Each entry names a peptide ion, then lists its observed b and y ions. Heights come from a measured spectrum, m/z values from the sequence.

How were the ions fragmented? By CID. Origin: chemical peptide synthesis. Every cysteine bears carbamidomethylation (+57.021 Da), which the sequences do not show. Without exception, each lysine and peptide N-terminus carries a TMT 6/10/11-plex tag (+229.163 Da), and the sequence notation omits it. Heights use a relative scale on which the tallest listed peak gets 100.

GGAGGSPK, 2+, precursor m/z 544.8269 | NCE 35
(287.192,13) b(1)
(344.213,15) b(2)
(376.276,53) y(1)
(415.250,34) b(3)
(472.272,23) b(4)
(473.328,100) y(2)
(529.293,42) b(5)
(560.361,11) y(3)
(616.325,68) b(6)
(617.382,31) y(4)
(674.403,44) y(5)
(713.378,9) b(7)
(745.441,15) y(6)
(802.462,21) y(7)

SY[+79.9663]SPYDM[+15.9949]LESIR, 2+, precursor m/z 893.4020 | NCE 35
(288.203,2) y(2)
(317.202,2) b(1)
(375.235,13) y(3)
(504.278,5) y(4)
(560.232,3) b(2)
(617.362,6) y(5)
(647.264,10) b(3)
(744.317,2) b(4)
(764.397,50) y(6)
(879.424,10) y(7)
(907.380,12) b(5)
(1022.407,100) b(6)
(1042.487,1) y(8)
(1139.540,10) y(9)
(1169.442,4) b(7)
(1226.572,5) y(10)
(1282.526,4) b(8)
(1411.569,10) b(9)
(1469.602,2) y(11)
(1611.685,2) b(11)

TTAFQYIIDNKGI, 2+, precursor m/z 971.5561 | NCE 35
(331.218,5) b(1)
(432.266,8) b(2)
(444.771,2) y(6)(2+)
(501.313,1) y(7)(2+)
(503.303,21) b(3)
(546.381,7) y(3)
(582.845,2) y(8)(2+)
(646.874,3) y(9)(2+)
(650.371,24) b(4)
(660.424,100) y(4)
(720.408,7) y(10)(2+)
(755.927,14) y(11)(2+)
(775.451,31) y(5)
(778.430,40) b(5)
(806.451,10) y(12)(2+)
(877.498,70) b(11)(2+)
(888.535,44) y(6)
(906.009,62) b(12)(2+)
(941.493,81) b(6)
(1001.619,26) y(7)
(1054.577,28) b(7)
(1164.683,24) y(8)
(1167.661,22) b(8)
(1282.688,65) b(9)
(1292.741,13) y(9)
(1396.731,7) b(10)
(1439.810,13) y(10)
(1510.847,7) y(11)
(1611.894,8) y(12)

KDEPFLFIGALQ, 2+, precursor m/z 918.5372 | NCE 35
(501.303,2) y(5)
(587.428,1) b(1)
(594.855,17) b(6)(2+)
(648.372,1) y(6)
(668.389,40) b(7)(2+)
(702.455,14) b(2)
(724.931,29) b(8)(2+)
(753.442,53) b(9)(2+)
(788.961,100) b(10)(2+)
(831.498,11) b(3)
(845.503,37) b(11)(2+)
(1005.577,2) y(9)
(1075.619,4) b(5)
(1134.619,2) y(10)
(1188.703,9) b(6)
(1335.771,9) b(7)
(1448.855,6) b(8)
(1505.877,2) b(9)
(1576.914,3) b(10)
(1689.998,1) b(11)

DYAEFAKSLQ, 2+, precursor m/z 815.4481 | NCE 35
(345.197,22) b(1)
(508.260,11) b(2)
(579.298,14) b(3)
(642.355,34) b(7)(2+)
(643.353,15) y(9)(2+)
(685.871,74) b(8)(2+)
(704.450,13) y(4)
(708.340,26) b(4)
(742.414,100) b(9)(2+)
(775.488,28) y(5)
(855.409,12) b(5)
(922.556,21) y(6)
(926.446,11) b(6)
(1051.599,12) y(7)
(1122.636,13) y(8)
(1283.704,2) b(7)
(1285.699,14) y(9)
(1483.820,2) b(9)

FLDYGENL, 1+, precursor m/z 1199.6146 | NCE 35
(377.239,7) b(1)
(490.323,13) b(2)
(605.350,100) b(3)
(768.413,27) b(4)
(823.383,1) y(7)
(825.434,19) b(5)
(954.477,61) b(6)
(1068.520,50) b(7)

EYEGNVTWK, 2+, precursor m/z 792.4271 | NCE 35
(359.213,49) b(1)
(376.276,59) y(1)
(522.276,27) b(2)
(562.355,69) y(2)
(613.324,1) y(8)(2+)
(651.319,80) b(3)
(663.403,100) y(3)
(708.340,19) b(4)
(762.471,42) y(4)
(822.383,70) b(5)
(876.514,18) y(5)
(921.452,69) b(6)
(933.536,92) y(6)
(1022.499,40) b(7)
(1062.578,38) y(7)
(1208.578,19) b(8)
(1225.641,53) y(8)

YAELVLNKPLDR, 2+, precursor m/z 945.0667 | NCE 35
(393.234,18) b(1)
(464.271,14) b(2)
(500.283,28) y(4)
(542.837,2) y(7)(2+)
(592.372,4) y(8)(2+)
(593.313,46) b(3)
(648.914,8) y(9)(2+)
(695.429,11) b(8)(2+)
(706.397,46) b(4)
(713.435,2) y(10)(2+)
(748.954,5) y(11)(2+)
(800.497,4) b(10)(2+)
(805.466,48) b(5)
(857.541,88) y(5)
(918.550,26) b(6)
(971.584,28) y(6)
(1032.593,13) b(7)
(1084.668,41) y(7)
(1183.736,28) y(8)
(1296.820,29) y(9)
(1389.851,36) b(8)
(1425.863,14) y(10)
(1486.903,1) b(9)
(1496.900,22) y(11)
(1599.987,4) b(10)
(1715.014,100) b(11)

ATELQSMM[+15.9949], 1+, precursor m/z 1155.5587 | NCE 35
(384.126,1) y(3)
(402.255,3) b(2)
(531.298,21) b(3)
(625.268,1) y(5)
(644.382,27) b(4)
(754.311,2) y(6)
(772.440,58) b(5)
(855.359,6) y(7)
(859.472,46) b(6)
(990.513,100) b(7)

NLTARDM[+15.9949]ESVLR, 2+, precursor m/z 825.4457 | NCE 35
(387.271,2) y(3)
(457.297,4) b(2)
(474.303,60) y(4)
(558.345,4) b(3)
(603.346,4) y(5)
(629.382,4) b(4)
(653.843,4) y(11)(2+)
(681.848,8) b(10)(2+)
(738.390,15) b(11)(2+)
(750.381,88) y(6)
(785.483,85) b(5)
(865.408,8) y(7)
(900.510,100) b(6)
(1047.545,2) b(7)
(1176.588,35) b(8)
(1362.688,2) b(10)
(1475.773,23) b(11)

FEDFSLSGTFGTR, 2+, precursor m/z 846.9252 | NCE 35
(377.239,10) b(1)
(463.241,2) y(9)(2+)
(480.257,2) y(4)
(506.281,12) b(2)
(581.304,2) y(5)
(621.308,91) b(3)
(638.326,6) y(6)
(725.358,11) y(7)
(768.377,9) b(4)
(855.409,7) b(5)
(925.474,8) y(9)
(968.493,11) b(6)
(1055.525,9) b(7)
(1072.542,100) y(10)
(1112.546,3) b(8)
(1187.569,15) y(11)
(1213.594,4) b(9)
(1316.612,10) y(12)
(1360.662,4) b(10)
(1417.684,2) b(11)
(1518.731,4) b(12)

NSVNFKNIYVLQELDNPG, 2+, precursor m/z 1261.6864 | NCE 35
(644.289,2) y(6)
(769.940,8) b(9)(2+)
(791.425,2) b(5)
(819.474,9) b(10)(2+)
(876.016,8) b(11)(2+)
(885.431,2) y(8)
(940.046,10) b(12)(2+)
(997.033,2) y(15)(2+)
(1004.567,26) b(13)(2+)
(1061.109,14) b(14)(2+)
(1118.623,95) b(15)(2+)
(1147.563,2) y(10)
(1148.683,6) b(6)
(1175.644,100) b(16)(2+)
(1224.170,7) b(17)(2+)
(1375.810,10) b(8)
(1538.873,5) b(9)
(1637.942,10) b(10)
(1751.026,7) b(11)
(1879.084,2) b(12)

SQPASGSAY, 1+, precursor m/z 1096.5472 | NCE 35
(317.202,4) b(1)
(445.261,67) b(2)
(484.204,3) y(5)
(542.314,6) b(3)
(613.351,36) b(4)
(652.294,42) y(7)
(700.383,38) b(5)
(757.404,28) b(6)
(780.352,4) y(8)
(844.436,73) b(7)
(915.473,100) b(8)

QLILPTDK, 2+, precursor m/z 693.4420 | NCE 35
(358.229,38) b(1)
(376.276,97) y(1)
(471.313,54) b(2)
(491.303,9) y(2)
(584.397,100) b(3)
(592.350,4) y(3)
(689.403,6) y(4)
(697.481,10) b(4)
(802.487,40) y(5)
(915.571,15) y(6)
(1010.608,14) b(7)
(1028.655,9) y(7)